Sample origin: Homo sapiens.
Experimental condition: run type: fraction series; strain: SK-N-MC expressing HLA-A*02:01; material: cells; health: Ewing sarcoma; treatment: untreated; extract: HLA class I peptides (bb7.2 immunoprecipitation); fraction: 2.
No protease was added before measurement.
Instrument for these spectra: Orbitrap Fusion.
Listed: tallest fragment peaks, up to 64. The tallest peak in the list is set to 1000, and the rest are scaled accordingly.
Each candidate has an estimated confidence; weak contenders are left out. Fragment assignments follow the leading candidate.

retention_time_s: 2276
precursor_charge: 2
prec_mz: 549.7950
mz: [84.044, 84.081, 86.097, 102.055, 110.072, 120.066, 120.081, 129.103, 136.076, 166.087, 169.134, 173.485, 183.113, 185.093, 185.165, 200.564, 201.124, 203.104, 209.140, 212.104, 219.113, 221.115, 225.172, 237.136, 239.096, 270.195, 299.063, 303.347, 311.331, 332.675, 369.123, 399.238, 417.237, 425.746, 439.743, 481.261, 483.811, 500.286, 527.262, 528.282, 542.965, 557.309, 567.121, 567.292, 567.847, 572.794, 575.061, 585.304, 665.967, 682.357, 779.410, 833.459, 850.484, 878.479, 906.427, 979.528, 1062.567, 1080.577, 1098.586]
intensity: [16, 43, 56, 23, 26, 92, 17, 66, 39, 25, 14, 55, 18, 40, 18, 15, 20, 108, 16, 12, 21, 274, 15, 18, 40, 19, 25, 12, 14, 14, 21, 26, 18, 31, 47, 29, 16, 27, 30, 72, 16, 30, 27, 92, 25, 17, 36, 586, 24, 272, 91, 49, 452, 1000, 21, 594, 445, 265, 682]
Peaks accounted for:
- 84.044: imm. E-H2O
- 86.097: imm. L/I
- 102.055: y1-H2O
- 120.066: y1
- 183.113: int. VT-H2O
- 201.124: int. VT
- 203.104: y2-H2O
- 221.115: y2
- 270.195: b2
- 332.675: b6-H2O++
- 399.238: b3
- 417.237: y4
- 439.743: b8++
- 481.261: b9-H2O++
- 500.286: a4
- 528.282: b4
- 557.309: a5
- 567.292: b5-H2O
- 585.304: b5
- 682.357: b6
- 779.410: b7
- 850.484: a8
- 878.479: b8
- 979.528: b9
- 1098.586: precursor
Ranked matches:
1. RLEEGPPVTT - almost certain
Monoisotopic mass: 1097.5717 Da | Precursor error: +3.4 ppm | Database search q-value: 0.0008 | Protein's organism: Homo sapiens | Observed mass: 1097.575 Da | Residues the ladder does not order: R1-L2